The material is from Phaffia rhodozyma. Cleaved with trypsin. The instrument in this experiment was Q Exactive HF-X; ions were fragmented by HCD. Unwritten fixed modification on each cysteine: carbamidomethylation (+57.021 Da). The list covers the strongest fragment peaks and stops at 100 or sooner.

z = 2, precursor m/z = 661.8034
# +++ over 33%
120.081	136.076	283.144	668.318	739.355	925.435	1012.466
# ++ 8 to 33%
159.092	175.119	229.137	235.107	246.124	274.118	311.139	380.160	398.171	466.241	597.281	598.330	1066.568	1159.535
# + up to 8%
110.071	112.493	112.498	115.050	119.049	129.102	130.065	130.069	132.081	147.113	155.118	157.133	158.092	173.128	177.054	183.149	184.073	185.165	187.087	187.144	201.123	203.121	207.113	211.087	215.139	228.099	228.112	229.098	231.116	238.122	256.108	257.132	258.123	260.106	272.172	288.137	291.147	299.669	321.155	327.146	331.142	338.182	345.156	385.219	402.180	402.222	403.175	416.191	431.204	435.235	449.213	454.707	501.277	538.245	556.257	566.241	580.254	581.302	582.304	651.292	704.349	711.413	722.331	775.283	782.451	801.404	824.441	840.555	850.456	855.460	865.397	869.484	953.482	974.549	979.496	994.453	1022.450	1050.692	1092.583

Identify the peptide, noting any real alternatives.
YFSWAAMQYR [99%]

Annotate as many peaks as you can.
120.081 (imm(F)); 136.076 (imm(Y)); 158.092 (y1-NH3); 159.092 (imm(W)); 175.119 (y1); 207.113 (FS-CO internal); 235.107 (FS internal); 246.124 (SW-CO internal); 256.108 (SW-H2O internal); 258.123 (WA internal); 260.106 (MQ internal); 274.118 (SW internal); 283.144 (a2); 311.139 (b2); 321.155 (y2-NH3); 327.146 (SWA-H2O internal); 331.142 (AMQ internal); 338.182 (y2); 345.156 (SWA internal); 380.160 (b3-H2O); 398.171 (b3); 402.180 (AAMQ internal); 416.191 (SWAA internal); 449.213 (y3-NH3); 454.707 (y7-NH3++); 466.241 (y3); 566.241 (b4-H2O); 580.254 (y4-NH3); 597.281 (y4); 651.292 (y5-NH3); 668.318 (y5); 722.331 (y6-NH3); 739.355 (y6); 925.435 (y7); 994.453 (y8-H2O); 1012.466 (y8); 1159.535 (y9)

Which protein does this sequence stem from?
ADP-ribosylation factor GTPase activator (A0A0F7SJ67), residues 106 to 115.